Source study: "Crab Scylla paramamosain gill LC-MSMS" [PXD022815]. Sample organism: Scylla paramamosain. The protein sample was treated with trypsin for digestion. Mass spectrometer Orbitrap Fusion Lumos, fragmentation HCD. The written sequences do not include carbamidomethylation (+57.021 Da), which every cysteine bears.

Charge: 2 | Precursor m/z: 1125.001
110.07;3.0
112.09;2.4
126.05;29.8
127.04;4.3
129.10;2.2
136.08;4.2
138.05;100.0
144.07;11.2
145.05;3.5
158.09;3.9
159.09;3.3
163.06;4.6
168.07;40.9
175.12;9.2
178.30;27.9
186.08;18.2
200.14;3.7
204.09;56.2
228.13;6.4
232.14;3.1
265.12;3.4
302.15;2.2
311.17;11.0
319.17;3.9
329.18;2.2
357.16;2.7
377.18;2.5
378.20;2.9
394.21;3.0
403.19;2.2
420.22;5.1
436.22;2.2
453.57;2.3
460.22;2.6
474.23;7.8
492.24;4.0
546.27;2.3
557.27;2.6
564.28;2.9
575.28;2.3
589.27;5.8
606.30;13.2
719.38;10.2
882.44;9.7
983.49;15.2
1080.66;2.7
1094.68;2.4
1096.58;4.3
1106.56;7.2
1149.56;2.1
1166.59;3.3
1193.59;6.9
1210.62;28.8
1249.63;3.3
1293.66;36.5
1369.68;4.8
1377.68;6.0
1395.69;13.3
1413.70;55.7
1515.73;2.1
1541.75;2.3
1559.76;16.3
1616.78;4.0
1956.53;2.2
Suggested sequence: N[Glycan:HexNAc2Hex3Fuc1]ITYIWTSGR
Conf.: 0.90
PTMs: an N-glycan of composition HexNAc2Hex3Fuc1 on N1 | Molecular formula: C95H149N17O45 | Neutral mass: 2247.987 Da
Matched peaks: 175.12 is y1 | 232.14 is y2 | 319.17 is y3 | 420.22 is y4 | 606.30 is y5 | 719.38 is y6 | 882.44 is y7 | 983.49 is y8 | 1096.58 is y9 | 228.13 is b2 | 329.18 is b3 | 492.24 is b4 | 158.09 is y1-NH3 | 302.15 is y3-NH3 | 403.19 is y4-NH3 | 589.27 is y5-NH3 | 311.17 is b3-H2O | 474.23 is b4-H2O | 200.14 is a2 | 138.05 is ox HexNAc fragment | 144.07 is ox HexNAc fragment | 168.07 is ox HexNAc-2H2O | 186.08 is ox HexNAc-H2O | 204.09 is ox HexNAc | 1210.62 is Y0 | 1413.70 is Y1 | 1559.76 is Y1+Fuc | 1616.78 is Y2 | 265.12 is internal-TY | 378.20 is internal-ITY | 564.28 is internal-TYIW | 112.09 is imm. R-NH3 | 136.08 is imm. Y | 159.09 is imm. W